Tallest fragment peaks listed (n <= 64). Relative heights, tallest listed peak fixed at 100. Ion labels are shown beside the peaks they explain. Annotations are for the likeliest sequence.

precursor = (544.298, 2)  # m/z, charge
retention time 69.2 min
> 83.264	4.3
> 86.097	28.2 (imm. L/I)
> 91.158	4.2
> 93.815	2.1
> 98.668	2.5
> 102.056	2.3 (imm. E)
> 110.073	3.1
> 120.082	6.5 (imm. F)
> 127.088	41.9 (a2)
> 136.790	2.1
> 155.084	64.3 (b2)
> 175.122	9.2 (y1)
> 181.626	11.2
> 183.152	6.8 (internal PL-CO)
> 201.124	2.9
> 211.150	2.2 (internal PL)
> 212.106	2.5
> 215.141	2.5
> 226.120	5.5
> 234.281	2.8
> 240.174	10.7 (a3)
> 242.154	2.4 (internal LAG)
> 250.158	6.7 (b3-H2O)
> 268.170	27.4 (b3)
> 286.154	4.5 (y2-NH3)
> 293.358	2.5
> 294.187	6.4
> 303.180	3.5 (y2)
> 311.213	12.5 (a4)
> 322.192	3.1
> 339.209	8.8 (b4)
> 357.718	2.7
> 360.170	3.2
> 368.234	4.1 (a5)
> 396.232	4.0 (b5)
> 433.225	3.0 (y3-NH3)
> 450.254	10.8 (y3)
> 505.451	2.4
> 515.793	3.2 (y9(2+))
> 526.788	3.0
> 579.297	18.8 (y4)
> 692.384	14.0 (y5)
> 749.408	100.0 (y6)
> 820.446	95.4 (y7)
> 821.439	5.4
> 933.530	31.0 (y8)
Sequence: GPLAGIEFQR, probability 0.99
Modified residues: none; Elemental formula: C49H78N14O14; Cleavages seen: 9 of 9; Precursor neutral mass: 1086.581 Da; Order not shown by the fragments: none

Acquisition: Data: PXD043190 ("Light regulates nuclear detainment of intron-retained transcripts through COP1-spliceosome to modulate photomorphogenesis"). The analysed material came from Arabidopsis thaliana. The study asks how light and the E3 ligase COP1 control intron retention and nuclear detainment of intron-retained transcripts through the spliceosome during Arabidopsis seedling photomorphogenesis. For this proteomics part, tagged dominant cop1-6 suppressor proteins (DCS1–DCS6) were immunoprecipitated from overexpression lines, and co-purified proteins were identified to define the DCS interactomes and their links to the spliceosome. Sample details: genotype: DCS1 overexpression (YFP tag); treatment: immunoprecipitation bait DCS1 (YFP tag). Protein cleavage by trypsin. MS instrument: Orbitrap Fusion | fragmentation: HCD.